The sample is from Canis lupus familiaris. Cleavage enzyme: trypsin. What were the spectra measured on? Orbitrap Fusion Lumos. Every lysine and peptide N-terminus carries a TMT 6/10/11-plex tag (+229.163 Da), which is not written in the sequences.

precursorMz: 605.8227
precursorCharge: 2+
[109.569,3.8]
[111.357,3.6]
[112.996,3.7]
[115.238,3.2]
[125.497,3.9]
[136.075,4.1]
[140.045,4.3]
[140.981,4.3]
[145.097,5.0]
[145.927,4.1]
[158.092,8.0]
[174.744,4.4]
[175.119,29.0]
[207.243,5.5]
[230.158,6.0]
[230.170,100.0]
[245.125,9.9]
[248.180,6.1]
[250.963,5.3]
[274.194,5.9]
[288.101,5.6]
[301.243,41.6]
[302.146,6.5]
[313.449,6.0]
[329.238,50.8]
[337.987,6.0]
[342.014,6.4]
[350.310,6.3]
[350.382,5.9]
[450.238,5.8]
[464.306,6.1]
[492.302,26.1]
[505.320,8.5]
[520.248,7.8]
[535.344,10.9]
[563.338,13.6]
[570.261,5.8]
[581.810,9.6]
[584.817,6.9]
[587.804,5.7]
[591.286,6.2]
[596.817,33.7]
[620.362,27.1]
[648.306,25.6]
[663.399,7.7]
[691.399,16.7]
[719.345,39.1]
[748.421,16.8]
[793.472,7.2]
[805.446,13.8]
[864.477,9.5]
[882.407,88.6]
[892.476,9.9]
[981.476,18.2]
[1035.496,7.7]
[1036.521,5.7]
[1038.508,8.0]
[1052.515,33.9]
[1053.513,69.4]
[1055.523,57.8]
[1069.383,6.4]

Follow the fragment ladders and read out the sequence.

The neutral mass of the precursor (m/z 605.8227, 2+) is 1209.631 Da.

y series from the C-terminal end, starting value H2O + H+ (19.018):
y1 175.119: +156.101 = R
y? 520.248: +345.129 = a stretch that the mass alone does not identify
y? 591.286: +71.038 = A
y? 648.306: +57.020 = G
y? 719.345: +71.039 = A
y? 882.407: +163.062 = Y
Between the last y ion and the whole peptide (MH+): 328.23 = V with the terminal +229.16

b fragments, read from the N-terminus, starting with one proton (1.007):
b1 329.238: +328.231 = V with the terminal +229.16
b2 492.302: +163.064 = Y
b3 563.338: +71.036 = A
b4 620.362: +57.024 = G
b5 691.399: +71.037 = A
b6 748.421: +57.022 = G
b7 805.446: +57.025 = G
b8 892.476: +87.030 = S
b10 1036.521: +144.045 = possibly G + S
MH+ less water exceeds the last b ion by 156.11, corresponding to R

Reading, N- to C-terminus: VYAGAGGS<gap 144.045>R (unresolved stretches are given as masses).

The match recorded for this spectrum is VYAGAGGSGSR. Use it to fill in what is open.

The gap of 144.045 is GS, calculated 144.053.
Peptide mass: 1209.630 Da (calculated).

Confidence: near certain
Labelled peaks: 136.075 = immonium Y; 158.092 = y1-NH3+; 175.119 = y1+; 230.170 = whole tag; 245.125 = y2-NH3+; 301.243 = a1+; 302.146 = y3-NH3+; 329.238 = b1+; 464.306 = a2+; 492.302 = b2+; 520.248 = y6+; 535.344 = a3+; 563.338 = b3+; 591.286 = y7+; 596.817 = parent-H2O++; 620.362 = b4+; 648.306 = y8+; 663.399 = a5+; 691.399 = b5+; 719.345 = y9+; 748.421 = b6+; 805.446 = b7+; 864.477 = a8+; 882.407 = y10+; 892.476 = b8+; 1036.521 = b10+